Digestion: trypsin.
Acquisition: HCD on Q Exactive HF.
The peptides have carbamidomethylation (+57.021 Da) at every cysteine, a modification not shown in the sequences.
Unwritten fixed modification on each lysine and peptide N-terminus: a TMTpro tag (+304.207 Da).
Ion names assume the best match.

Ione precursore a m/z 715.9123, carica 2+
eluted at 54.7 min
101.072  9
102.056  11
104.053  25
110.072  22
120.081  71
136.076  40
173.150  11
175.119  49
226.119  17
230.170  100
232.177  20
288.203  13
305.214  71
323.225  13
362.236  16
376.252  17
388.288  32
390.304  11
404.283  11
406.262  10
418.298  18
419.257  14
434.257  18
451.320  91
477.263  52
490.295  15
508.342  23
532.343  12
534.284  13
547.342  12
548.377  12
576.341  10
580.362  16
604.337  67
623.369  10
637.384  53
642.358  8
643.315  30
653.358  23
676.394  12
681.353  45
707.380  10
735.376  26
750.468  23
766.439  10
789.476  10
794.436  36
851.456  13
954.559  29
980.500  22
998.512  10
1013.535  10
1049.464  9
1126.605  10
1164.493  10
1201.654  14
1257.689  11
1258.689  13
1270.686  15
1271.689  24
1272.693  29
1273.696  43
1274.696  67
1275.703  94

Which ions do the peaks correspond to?
102.056: imm. E | 120.081: imm. F | 305.214: tag ion | 362.236: b1 | 451.320: y1 | 477.263: b2 | 534.284: b3 | 580.362: y2 | 637.384: y3 | 653.358: a4 | 681.353: b4 | 750.468: y4 | 766.439: a5 | 794.436: b5 | 851.456: b6 | 954.559: y6 | 980.500: b7

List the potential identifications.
{"GDGFLGEK": "99%"}

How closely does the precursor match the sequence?
The theoretical value, m/z 715.9104, yields a relative error of +2.7 ppm.

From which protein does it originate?
Auxin transport protein BIG (BIG, Q9SRU2), residues 4631 to 4638 (other genes whose proteins hold it: 4).

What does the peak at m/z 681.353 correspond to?
The peak at m/z 681.353 comes from b4, that is, the first 4 residues (GDGF), charge 1+.